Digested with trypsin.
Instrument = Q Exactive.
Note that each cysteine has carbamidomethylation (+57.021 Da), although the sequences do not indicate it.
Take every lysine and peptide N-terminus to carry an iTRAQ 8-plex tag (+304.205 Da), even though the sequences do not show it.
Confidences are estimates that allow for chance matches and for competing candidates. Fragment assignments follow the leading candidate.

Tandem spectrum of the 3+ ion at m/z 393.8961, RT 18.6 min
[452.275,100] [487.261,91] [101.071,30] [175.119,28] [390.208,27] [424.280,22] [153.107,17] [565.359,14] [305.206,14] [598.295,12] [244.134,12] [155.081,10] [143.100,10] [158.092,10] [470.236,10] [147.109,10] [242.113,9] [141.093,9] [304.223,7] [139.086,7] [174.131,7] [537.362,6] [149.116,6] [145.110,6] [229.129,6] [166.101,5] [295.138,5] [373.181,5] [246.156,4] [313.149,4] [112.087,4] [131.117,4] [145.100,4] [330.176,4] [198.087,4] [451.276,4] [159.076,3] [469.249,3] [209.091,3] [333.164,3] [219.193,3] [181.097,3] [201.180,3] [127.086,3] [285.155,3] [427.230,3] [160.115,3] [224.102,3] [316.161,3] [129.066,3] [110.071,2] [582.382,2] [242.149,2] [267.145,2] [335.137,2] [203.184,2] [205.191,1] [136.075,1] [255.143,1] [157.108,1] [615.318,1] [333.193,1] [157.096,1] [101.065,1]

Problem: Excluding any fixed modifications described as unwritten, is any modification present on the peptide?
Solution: No, there is none to report.

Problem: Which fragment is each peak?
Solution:
y1 +R 175.119
y2 +A 246.156
y4 +GS 390.208
y5 +P 487.261
y5²⁺ 244.134
y6 +Q 615.318
b1 +F 452.275
b2 +L 565.359
y1-H2O 157.108
y1-NH3 158.092
y2-NH3 229.129
y3-NH3 316.161
y4-NH3 373.181
y5-H2O 469.249
y5-NH3 470.236
y6-NH3 598.295
a1 424.280
a2 537.362
int PG-CO 127.086
int PG 155.081
int SA 159.076
int PGS-H2O 224.102
int PGS 242.113
int LQ 242.149
int PGSA 313.149
immonium Q 101.071
immonium R-NH3 112.087

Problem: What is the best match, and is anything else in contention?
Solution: FLQPGSAR - very high, 99%

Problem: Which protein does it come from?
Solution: glutathione transferase (A1E2D1), residues 125 to 132.

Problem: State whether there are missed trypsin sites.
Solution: No.